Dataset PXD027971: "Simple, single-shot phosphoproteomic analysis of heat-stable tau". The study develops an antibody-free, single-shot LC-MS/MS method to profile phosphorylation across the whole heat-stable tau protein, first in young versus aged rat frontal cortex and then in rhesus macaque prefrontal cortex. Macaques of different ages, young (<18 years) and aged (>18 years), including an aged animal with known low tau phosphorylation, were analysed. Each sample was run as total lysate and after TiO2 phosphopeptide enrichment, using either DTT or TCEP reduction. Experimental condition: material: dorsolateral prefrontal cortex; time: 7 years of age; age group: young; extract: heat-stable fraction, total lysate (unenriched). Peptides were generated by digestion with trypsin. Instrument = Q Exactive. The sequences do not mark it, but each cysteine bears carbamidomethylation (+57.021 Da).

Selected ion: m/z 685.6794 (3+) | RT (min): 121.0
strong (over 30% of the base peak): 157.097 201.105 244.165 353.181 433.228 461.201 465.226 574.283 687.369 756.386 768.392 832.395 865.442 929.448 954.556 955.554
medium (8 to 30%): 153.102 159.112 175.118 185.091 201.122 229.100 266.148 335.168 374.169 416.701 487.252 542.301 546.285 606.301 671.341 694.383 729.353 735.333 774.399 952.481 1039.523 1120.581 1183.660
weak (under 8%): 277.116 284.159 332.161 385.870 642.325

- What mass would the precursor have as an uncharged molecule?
  It is 2054.016 Da, since (m/z − 1.00728) × 3 gives that value.

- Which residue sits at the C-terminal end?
  Residue: arginine (R).

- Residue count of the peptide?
  The peptide is 19 residues long.

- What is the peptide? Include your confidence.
  SPFEIISPPASPPEM(+15.99)VGQR 99%

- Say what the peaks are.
  a2 = 157.097 | y1 = 175.118 | b2 = 185.091 | int IS = 201.122 | int PPA = 266.148 | int FE = 277.116 | b3 = 332.161 | int SPPA = 353.181 | int PFE = 374.169 | y7++ = 416.701 | y8-CH4SO++ = 433.228 | b4 = 461.201 | y8++ = 465.226 | int PFEI = 487.252 | y5-CH4SO = 542.301 | b5 = 574.283 | y5 = 606.301 | y6-CH4SO = 671.341 | b6 = 687.369 | b7-H2O = 756.386 | y7-CH4SO = 768.392 | b7 = 774.399 | y7 = 832.395 | y8 = 929.448 | y9-CH4SO = 952.481